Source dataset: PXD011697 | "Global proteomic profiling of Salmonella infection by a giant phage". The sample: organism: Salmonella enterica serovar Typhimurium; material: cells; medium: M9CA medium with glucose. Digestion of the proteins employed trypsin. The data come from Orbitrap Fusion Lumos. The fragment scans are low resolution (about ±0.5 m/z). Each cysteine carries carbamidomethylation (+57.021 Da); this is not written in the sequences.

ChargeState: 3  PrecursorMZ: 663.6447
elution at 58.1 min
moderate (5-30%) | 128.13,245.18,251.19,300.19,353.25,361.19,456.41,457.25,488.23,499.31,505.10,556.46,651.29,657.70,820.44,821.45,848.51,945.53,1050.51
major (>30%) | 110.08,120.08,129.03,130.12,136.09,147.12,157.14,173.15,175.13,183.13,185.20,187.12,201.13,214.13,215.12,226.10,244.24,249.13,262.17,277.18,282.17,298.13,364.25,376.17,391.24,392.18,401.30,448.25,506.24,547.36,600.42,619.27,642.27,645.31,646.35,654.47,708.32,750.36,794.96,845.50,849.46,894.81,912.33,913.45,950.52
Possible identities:
- ELQQQDAESPLMIDESR - 90%
Mods: none
Chemical formula: C81H133N23O33S
Error: -1.7 ppm
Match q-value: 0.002
Order not fixed by the main ion series: E1-Q4, Q5-L11
Fragment matches: [(262.17, "y2"), (750.36, "y6"), (175.13, "y1"), (506.24, "y4"), (157.14, "y1-H2O"), (619.27, "y5"), (391.24, "y3"), (657.70, "precursor-H2O^3"), (488.23, "y4-H2O"), (499.31, "b4"), (353.25, "b3-H2O")]